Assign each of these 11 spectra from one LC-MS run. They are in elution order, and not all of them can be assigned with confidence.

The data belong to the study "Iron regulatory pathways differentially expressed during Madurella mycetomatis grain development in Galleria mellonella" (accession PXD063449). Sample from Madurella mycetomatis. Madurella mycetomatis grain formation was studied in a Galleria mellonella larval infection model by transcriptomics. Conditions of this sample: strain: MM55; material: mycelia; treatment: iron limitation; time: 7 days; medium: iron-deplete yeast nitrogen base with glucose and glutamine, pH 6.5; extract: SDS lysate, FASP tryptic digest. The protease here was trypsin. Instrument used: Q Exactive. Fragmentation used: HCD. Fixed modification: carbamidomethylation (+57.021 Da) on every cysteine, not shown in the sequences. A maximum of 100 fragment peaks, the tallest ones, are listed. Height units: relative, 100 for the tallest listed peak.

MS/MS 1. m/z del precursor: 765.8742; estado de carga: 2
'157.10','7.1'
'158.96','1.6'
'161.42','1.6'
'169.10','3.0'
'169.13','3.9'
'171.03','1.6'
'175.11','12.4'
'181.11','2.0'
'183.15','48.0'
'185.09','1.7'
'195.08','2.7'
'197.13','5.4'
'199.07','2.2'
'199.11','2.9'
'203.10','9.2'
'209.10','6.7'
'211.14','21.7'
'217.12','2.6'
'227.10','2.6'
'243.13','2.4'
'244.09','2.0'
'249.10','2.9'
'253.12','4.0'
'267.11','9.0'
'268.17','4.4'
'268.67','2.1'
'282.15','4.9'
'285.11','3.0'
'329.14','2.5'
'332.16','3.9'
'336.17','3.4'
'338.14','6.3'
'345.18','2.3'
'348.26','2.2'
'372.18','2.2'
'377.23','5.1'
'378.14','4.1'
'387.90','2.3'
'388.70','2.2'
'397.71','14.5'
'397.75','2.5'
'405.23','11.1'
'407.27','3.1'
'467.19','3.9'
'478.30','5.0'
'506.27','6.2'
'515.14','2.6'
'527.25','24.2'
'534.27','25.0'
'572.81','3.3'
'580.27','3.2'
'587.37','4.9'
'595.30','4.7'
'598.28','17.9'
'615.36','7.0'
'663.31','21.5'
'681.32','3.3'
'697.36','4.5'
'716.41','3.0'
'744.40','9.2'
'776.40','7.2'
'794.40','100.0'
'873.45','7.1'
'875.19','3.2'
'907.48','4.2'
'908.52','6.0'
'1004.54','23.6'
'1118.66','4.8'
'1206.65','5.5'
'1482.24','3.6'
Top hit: no confident match

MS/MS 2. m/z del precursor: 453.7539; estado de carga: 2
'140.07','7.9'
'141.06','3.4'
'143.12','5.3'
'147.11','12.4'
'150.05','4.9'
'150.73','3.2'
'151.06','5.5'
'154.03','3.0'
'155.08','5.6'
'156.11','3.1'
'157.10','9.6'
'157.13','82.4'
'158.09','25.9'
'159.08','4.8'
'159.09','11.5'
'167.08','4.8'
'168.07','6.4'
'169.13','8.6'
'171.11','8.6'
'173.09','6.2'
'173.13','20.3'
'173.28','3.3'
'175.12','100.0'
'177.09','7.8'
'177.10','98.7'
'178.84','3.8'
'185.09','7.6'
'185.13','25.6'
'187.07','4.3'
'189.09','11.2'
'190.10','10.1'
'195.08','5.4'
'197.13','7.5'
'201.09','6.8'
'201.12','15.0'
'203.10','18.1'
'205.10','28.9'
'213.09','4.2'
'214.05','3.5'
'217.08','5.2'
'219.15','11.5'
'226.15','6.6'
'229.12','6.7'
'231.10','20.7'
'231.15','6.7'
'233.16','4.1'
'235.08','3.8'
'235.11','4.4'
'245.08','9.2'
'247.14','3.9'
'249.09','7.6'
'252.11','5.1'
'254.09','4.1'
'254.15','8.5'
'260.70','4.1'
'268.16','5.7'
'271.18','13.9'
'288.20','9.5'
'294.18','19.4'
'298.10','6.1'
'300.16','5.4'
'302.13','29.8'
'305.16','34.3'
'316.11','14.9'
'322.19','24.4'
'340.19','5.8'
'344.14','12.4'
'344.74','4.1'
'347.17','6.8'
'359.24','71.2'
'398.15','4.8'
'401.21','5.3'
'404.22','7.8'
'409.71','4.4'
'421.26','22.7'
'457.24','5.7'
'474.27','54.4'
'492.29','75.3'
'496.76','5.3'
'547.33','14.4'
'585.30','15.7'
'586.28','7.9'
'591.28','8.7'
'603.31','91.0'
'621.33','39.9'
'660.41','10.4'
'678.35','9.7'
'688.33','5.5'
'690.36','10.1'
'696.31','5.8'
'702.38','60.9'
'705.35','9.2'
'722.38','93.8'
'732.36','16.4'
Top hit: ALTEAVFR
Estimated probability: 0.99
Monoisotopic mass: 905.4971 Da
Bond coverage: 6 of 7
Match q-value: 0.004
From protein: PCI domain-containing protein (MMYC01_203993, A0A175W5Q3)
Ions assigned: y1 = 175.12 | y2 = 322.19 | y3 = 421.26 | y4 = 492.29 | y5 = 621.33 | y6 = 722.38 | b2 = 185.13 | y1-17 = 158.09 | y2-17 = 305.16 | y3-17 = 404.22 | y6-17 = 705.35 | b3-18 = 268.16 | a2 = 157.13 | EAV internal = 300.16 | TEA internal = 302.13

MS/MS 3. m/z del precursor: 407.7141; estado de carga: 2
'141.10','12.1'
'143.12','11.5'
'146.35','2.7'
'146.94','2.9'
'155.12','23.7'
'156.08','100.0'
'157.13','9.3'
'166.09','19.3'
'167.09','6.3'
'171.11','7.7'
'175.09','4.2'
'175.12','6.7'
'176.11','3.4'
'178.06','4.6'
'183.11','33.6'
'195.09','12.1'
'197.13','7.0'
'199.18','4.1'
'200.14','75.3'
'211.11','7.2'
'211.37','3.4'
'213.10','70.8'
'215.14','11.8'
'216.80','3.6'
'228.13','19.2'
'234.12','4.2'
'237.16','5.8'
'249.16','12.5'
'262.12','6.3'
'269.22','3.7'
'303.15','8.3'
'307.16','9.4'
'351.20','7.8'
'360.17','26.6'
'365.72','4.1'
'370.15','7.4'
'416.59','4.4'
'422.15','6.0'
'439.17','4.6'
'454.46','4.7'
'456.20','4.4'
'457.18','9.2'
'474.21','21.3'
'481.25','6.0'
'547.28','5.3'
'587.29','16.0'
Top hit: NLLNFGH
Estimated probability: 0.99
Monoisotopic mass: 813.4133 Da
Bond coverage: 5 of 6
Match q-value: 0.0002
From protein: Pentafunctional AROM polypeptide (MMYC01_210504, A0A175VQK6)
Ions assigned: y1 = 156.08 | y2 = 213.10 | y3 = 360.17 | y4 = 474.21 | y5 = 587.29 | b2 = 228.13 | y2-18 = 195.09 | y4-18 = 456.20 | y4-17 = 457.18 | b2-17 = 211.11 | a2 = 200.14 | NF-28 internal = 234.12 | NF internal = 262.12

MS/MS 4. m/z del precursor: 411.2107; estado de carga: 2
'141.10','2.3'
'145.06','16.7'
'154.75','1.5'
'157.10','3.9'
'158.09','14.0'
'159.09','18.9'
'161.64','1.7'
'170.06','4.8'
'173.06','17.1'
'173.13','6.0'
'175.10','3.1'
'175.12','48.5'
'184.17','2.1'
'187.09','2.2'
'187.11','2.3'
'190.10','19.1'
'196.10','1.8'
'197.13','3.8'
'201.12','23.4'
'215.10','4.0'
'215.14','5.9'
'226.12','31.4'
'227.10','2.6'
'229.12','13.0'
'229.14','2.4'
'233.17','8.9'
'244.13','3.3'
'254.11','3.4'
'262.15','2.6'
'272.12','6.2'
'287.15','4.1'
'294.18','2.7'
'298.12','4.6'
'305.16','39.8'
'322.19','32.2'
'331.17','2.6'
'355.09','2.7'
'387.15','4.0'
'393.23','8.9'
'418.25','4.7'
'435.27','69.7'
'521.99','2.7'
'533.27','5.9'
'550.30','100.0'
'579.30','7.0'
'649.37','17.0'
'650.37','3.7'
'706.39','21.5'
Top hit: N(+0.98)GVDIFR
Estimated probability: 0.99
Monoisotopic mass: 820.4079 Da
Bond coverage: 6 of 6
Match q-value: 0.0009
From protein: Pyruvate carboxylase (MMYC01_202948, A0A175WCZ7)
Ions assigned: y1 = 175.12 | y2 = 322.19 | y3 = 435.27 | y4 = 550.30 | y5 = 649.37 | y6 = 706.39 | b2 = 173.06 | b3 = 272.12 | b4 = 387.15 | y1-17 = 158.09 | y2-17 = 305.16 | y3-17 = 418.25 | y4-17 = 533.27 | b3-18 = 254.11 | a2 = 145.06 | a3 = 244.13 | GV internal = 157.10 | VD-28 internal = 187.11 | DI-28 internal = 201.12 | VD internal = 215.10 | DI internal = 229.12

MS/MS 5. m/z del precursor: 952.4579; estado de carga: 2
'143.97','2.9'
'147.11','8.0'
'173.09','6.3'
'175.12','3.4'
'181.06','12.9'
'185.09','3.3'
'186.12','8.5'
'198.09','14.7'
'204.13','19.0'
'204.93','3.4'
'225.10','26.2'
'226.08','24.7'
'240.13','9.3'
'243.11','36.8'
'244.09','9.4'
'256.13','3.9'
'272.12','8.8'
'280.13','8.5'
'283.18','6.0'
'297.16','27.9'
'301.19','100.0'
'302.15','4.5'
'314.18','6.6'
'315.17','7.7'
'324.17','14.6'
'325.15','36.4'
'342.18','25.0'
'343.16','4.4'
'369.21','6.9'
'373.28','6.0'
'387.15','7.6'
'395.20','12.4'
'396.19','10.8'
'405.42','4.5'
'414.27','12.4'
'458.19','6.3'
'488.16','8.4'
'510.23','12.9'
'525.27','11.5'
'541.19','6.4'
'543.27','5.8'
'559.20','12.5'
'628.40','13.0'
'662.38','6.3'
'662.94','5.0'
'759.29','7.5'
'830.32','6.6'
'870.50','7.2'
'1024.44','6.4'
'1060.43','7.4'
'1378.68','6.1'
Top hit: QNVAN(+0.98)GVDGDAEAFTLPGK
Estimated probability: 0.85
Monoisotopic mass: 1902.8959 Da
Bond coverage: 6 of 18
Ions assigned: y1 = 147.11 | y2 = 204.13 | y3 = 301.19 | y4 = 414.27 | b2 = 243.11 | b3 = 342.18 | y2-18 = 186.12 | y3-18 = 283.18 | b2-18 = 225.10 | b2-17 = 226.08 | b3-18 = 324.17 | b3-17 = 325.15 | b4-18 = 395.20 | b4-17 = 396.19 | b5-18 = 510.23 | b11-18 = 1024.44 | a3 = 314.18 | AN(+0.98)G internal = 244.09 | N(+0.98)GV internal = 272.12 | VAN(+0.98)G internal = 343.16 | TLPG internal = 369.21 | N(+0.98)GVD internal = 387.15

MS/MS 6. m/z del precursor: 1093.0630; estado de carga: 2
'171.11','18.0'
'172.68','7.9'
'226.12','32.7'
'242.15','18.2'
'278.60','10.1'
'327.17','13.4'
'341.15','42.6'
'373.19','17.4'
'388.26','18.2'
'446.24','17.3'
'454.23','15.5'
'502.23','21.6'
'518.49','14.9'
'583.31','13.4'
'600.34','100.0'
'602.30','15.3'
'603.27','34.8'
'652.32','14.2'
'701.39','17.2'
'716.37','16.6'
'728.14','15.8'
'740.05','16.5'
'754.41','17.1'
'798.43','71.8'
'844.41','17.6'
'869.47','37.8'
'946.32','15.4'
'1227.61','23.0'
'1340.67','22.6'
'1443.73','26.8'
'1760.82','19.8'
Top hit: TPQFELQITEQAPTPDQLK via the M+1 peak
Estimated probability: 0.99
Monoisotopic mass: 2183.1110 Da
Bond coverage: 10 of 18
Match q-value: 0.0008
From protein: Redox protein fmp46, mitochondrial (MMYC01_203957, A0A175W6V7)
Ions assigned: y3 = 388.26 | y5 = 600.34 | y6 = 701.39 | y7 = 798.43 | y8 = 869.47 | y11 = 1227.61 | b3 = 327.17 | b5 = 603.27 | b6 = 716.37 | b7 = 844.41 | y5-17 = 583.31 | a2 = 171.11 | PQ internal = 226.12 | LQ internal = 242.15 | PDQ internal = 341.15 | PQF internal = 373.19 | PDQL internal = 454.23 | PQFE internal = 502.23

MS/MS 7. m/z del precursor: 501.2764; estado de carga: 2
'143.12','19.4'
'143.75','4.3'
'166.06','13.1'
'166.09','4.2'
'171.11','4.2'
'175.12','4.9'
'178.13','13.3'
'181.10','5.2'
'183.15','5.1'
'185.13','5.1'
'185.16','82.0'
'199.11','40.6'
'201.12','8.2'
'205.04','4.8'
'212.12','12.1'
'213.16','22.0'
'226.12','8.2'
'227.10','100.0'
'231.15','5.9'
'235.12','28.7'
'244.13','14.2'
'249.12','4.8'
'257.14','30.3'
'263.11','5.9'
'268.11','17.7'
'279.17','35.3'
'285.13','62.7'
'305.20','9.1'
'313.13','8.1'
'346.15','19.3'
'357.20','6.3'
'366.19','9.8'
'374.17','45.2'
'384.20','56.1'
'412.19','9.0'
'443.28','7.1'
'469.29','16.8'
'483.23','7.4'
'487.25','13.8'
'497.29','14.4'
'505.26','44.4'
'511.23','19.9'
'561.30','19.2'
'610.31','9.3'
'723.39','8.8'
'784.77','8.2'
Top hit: no confident match

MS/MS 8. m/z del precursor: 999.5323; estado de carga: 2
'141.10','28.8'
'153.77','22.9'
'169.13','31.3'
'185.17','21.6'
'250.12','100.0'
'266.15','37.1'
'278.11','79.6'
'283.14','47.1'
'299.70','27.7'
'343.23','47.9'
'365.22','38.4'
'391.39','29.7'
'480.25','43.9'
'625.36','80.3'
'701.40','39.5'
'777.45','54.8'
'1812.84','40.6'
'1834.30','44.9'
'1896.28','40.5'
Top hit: NYMSVPPAVDIALPGQPVK via the M+2 peak
Estimated probability: 0.60
Ions assigned: y3 = 343.23 | y6 = 625.36 | y14^2 = 701.40 | b2 = 278.11 | a2 = 250.12 | PPA internal = 266.15 | PGQ internal = 283.14 | VPPA internal = 365.22 | PPAVD internal = 480.25

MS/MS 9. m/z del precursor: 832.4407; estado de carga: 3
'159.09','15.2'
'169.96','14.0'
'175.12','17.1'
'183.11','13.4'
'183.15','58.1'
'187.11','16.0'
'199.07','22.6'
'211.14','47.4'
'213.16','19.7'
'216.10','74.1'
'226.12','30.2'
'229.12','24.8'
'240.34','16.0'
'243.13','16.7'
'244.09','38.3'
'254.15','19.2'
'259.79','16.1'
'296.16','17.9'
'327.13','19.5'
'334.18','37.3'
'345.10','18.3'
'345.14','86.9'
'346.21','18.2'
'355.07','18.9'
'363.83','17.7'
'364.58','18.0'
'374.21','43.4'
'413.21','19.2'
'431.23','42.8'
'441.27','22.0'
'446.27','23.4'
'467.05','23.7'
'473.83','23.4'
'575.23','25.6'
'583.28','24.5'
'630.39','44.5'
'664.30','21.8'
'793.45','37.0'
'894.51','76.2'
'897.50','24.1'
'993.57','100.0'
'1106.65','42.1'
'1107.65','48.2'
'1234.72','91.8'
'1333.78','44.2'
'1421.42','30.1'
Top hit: TNELAAGMEDKVQLVTYAIGITR via the M+2 peak
Estimated probability: 0.99
Monoisotopic mass: 2492.2945 Da
Bond coverage: 11 of 22
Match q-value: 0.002
From protein: Mitochondrial import inner membrane translocase subunit TIM44 (MMYC01_201805, A0A175WGP5)
Ions assigned: y1 = 175.12 | y4 = 446.27 | y6 = 630.39 | y7 = 793.45 | y8 = 894.51 | y9 = 993.57 | y10 = 1106.65 | y11 = 1234.72 | y12 = 1333.78 | b2 = 216.10 | b3 = 345.14 | b2-17 = 199.07 | b3-18 = 327.13 | b6-17 = 583.28 | LV internal = 213.16 | EL internal = 243.13 | NE internal = 244.09 | y10 iso1 = 1107.65

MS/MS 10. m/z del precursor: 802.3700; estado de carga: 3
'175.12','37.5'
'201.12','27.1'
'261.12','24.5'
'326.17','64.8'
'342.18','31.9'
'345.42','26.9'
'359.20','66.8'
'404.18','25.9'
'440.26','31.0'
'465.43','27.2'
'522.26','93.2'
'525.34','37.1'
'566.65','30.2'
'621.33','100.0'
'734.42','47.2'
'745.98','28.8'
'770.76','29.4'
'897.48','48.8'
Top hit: NADNVDQVMEQFDYIVYPSR via the M+2 peak
Estimated probability: 0.90
Monoisotopic mass: 2402.0849 Da
Bond coverage: 6 of 19
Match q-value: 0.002
From protein: Fatty acid synthase subunit alpha (MMYC01_208575, A0A175W1B6)
Ions assigned: y1 = 175.12 | y3 = 359.20 | y4 = 522.26 | y5 = 621.33 | y6 = 734.42 | y7 = 897.48 | y3-17 = 342.18 | YP internal = 261.12

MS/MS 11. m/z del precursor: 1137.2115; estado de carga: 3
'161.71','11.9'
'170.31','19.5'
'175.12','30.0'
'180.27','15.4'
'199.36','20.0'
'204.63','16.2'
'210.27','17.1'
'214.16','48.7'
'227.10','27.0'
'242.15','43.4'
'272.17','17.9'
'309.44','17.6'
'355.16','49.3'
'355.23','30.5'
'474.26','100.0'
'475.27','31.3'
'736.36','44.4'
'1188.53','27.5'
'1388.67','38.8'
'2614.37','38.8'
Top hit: QLIYNWPEQLFTDAGIMSIEHADFDGIER via the M+1 peak
Estimated probability: 0.85
Monoisotopic mass: 3407.6132 Da
Bond coverage: 7 of 28
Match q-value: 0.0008
From protein: T-complex protein 1 subunit beta (MMYC01_208940, A0A175VTQ2)
Ions assigned: y1 = 175.12 | y4 = 474.26 | y6 = 736.36 | y10 = 1188.53 | y12 = 1388.67 | b2 = 242.15 | b3 = 355.23 | a2 = 214.16 | PE internal = 227.10 | PEQ internal = 355.16